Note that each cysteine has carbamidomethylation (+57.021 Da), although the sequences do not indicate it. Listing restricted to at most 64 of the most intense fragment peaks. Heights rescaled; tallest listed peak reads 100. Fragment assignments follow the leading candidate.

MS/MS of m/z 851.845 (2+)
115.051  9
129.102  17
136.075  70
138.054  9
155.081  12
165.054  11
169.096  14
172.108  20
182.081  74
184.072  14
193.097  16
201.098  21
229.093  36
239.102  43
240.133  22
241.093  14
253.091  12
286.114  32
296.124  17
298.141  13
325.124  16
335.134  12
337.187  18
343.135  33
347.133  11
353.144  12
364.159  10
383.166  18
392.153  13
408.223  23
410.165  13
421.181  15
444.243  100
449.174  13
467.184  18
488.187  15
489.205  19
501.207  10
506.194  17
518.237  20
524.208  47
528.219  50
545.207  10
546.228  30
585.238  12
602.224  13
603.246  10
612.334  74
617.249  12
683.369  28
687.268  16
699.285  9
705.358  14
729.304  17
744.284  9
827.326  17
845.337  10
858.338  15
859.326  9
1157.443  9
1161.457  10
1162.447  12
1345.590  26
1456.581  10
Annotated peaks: 182.081 is y_1 +Y, 239.102 is y_2 +G, 296.124 is y_3 +G, 353.144 is y_4 +G, 410.165 is y_5 +G, 467.184 is y_6 +G, 524.208 is y_7 +G, 687.268 is y_8 +Y, 744.284 is y_9 +G, 858.338 is y_11 +GG, 1157.443 is y_14 +GNQ, 115.051 is b_2 +GG, 229.093 is b_4 +GG, 383.166 is b_6 +PG, 546.228 is b_7 +Y, 603.246 is b_8 +G, 335.134 is y_4-H2O, 528.219 is b_7-H2O, 585.238 is b_8-H2O, 699.285 is b_9-H2O, 1161.457 is b_14-H2O, 1162.447 is b_14-NH3, 201.098 is a_4, 518.237 is a_7, 392.153 is internal GYGN, 489.205 is internal PGYGN, 136.075 is immonium Y
Proposed peptides:
* GGGGPGYGNQGGGYGGGGGGY | 99%
Formula: C71H95N23O27
Calculated monoisotopic mass: 1701.6768 Da
Bond coverage: 15 of 20
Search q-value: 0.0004

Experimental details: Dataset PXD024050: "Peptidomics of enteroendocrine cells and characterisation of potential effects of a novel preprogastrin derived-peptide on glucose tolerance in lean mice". Sample organism: Mus musculus. Digestion: none; peptides measured without protease treatment. Data acquired on Q Exactive.